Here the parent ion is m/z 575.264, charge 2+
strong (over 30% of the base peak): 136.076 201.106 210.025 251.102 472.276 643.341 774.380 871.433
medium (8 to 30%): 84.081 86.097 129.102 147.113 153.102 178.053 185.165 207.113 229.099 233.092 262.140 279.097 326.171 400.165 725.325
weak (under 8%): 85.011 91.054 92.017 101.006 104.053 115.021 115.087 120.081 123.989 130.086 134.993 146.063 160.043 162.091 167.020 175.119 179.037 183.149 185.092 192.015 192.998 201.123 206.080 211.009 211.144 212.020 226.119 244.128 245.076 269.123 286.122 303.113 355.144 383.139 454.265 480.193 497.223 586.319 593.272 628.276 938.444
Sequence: YDPMGNPLDK (very strong)
Mods: none
Elemental formula: C50H76N12O17S
Monoisotopic mass: 1148.5172 Da
Backbone bonds with an ion: 7 of 9
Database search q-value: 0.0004
Organism: Homo sapiens
Precursor neutral mass: 1148.513 Da
Termini: one end was not made by the enzyme
Order not fixed by the main ion series: Y1-D2, P7-L8
What each peak is: 136.076: imm. Y, 871.433: y8, 643.341: y6, 774.380: y7, 472.276: y4, 251.102: a2, 201.106: internal-PM-CO, 86.097: imm. L/I, 262.140: y2, 400.165: internal-PMGN, 326.171: internal-PLD, 147.113: y1, 279.097: b2, 84.081: imm. K-NH3, 129.102: y1-H2O, 229.099: internal-PM, 130.086: y1-NH3, 454.265: y4-H2O, 269.123: internal-GNP, 586.319: y5, 104.053: imm. M, 183.149: internal-PL-CO, 303.113: internal-MGN, 244.128: y2-H2O, 286.122: internal-PMG, 211.144: internal-PL

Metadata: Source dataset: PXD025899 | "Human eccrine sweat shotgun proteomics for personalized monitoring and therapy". Taxon: Homo sapiens. Sample conditions: material: eccrine sweat; clinical group: healthy. For digestion, trypsin was used. MS used: Q Exactive Plus. Fragment peaks have been charge-reduced to 1+ wherever their charge could be determined.